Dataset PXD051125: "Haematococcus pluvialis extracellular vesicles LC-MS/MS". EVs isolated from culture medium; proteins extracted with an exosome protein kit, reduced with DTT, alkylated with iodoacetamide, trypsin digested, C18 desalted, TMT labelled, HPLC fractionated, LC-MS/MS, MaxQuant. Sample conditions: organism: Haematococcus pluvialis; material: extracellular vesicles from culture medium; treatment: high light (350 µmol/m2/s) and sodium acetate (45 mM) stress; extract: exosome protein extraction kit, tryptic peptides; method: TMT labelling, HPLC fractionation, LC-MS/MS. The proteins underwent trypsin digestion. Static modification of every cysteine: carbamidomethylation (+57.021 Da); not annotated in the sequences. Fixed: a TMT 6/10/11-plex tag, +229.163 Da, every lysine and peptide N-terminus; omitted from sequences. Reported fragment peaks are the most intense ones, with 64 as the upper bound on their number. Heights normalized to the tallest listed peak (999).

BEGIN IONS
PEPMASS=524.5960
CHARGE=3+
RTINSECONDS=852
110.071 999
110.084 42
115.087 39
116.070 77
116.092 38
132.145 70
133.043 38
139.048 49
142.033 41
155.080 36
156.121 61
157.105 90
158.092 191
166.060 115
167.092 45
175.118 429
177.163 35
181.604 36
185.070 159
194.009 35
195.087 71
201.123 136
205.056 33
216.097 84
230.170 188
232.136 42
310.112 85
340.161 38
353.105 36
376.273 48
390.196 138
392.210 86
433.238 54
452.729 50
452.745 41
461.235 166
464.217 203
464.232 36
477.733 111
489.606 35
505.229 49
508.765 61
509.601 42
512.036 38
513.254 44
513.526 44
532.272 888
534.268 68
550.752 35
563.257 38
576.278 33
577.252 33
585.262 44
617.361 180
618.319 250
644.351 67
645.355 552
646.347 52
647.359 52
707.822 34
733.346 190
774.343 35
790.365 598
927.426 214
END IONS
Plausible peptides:
1) CAAIHGDISQDR [99%]
Modifications: only the fixed ones
Molecular formula: C61[13C]4H107N20[15N]O22S
Monoisotopic mass: 1570.7725 Da
Backbone bonds with an ion: 9 of 11
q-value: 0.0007
Observed mass: 1570.766 Da
Residues the ladder does not order: S9-D11
Peak assignments: 110.071 imm H, 133.043 imm C(cam), 158.092 y1-17, 167.092 internal HG-28, 175.118 y1, 195.087 internal HG, 201.123 internal IS, 216.097 internal SQ, 230.170 cleaved tag, 310.112 internal HGD, 390.196 b1, 433.238 a2, 461.235 b2, 464.217 y8(2+), 477.733 b7(2+), 505.229 y4, 532.272 b3, 534.268 b8(2+), 617.361 a4, 618.319 y5, 645.355 b4, 733.346 y6, 790.365 y7, 927.426 y8